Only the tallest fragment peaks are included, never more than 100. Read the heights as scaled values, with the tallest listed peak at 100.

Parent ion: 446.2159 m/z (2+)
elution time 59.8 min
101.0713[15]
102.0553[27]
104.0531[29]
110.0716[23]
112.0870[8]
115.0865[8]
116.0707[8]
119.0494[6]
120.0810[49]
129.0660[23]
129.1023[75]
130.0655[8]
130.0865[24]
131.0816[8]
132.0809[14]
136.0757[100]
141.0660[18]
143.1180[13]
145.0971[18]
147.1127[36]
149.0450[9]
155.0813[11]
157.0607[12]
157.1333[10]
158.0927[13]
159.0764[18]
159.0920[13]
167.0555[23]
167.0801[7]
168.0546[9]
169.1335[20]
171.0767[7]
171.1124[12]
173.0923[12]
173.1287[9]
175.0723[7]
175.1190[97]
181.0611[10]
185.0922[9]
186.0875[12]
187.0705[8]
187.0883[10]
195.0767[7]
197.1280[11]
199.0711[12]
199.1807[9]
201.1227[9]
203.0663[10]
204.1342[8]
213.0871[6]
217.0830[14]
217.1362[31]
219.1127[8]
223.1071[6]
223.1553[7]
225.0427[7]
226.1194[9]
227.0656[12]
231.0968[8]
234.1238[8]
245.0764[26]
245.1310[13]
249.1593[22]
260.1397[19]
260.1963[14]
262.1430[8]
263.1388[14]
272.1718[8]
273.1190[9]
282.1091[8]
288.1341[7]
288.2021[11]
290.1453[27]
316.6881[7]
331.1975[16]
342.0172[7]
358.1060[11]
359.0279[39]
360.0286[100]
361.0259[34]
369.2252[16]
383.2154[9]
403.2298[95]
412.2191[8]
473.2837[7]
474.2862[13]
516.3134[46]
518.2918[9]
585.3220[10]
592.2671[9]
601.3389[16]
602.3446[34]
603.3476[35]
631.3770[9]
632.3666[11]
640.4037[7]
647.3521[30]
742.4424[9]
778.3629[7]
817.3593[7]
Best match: EDMIIDR (0.99)
Calculated mass: 890.4168 Da
Explained intensity: 24%
Backbone bonds with an ion: 5 of 6
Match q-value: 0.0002
From protein: Sodium channel protein type 1 subunit alpha (SCN1A, P35498)
Neutral mass: 890.417 Da
Order not shown by the fragments: E1-D2
Annotation: y1 at 175.1190, y2 at 290.1453, y3 at 403.2298, y4 at 516.3134, y5 at 647.3521, b2 at 245.0764, y1-NH3 at 158.0927, y2-NH3 at 273.1190, b2-H2O at 227.0656, b3-H2O at 358.1060, a1 at 102.0553, a2 at 217.0830, imm M at 104.0531, imm R-NH3 at 112.0870

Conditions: This one is from Homo sapiens. Experimental condition: material: brain tissue; clinical group: idiopathic Parkinson's disease. Enzyme: trypsin. Measured on Q Exactive HF (HCD).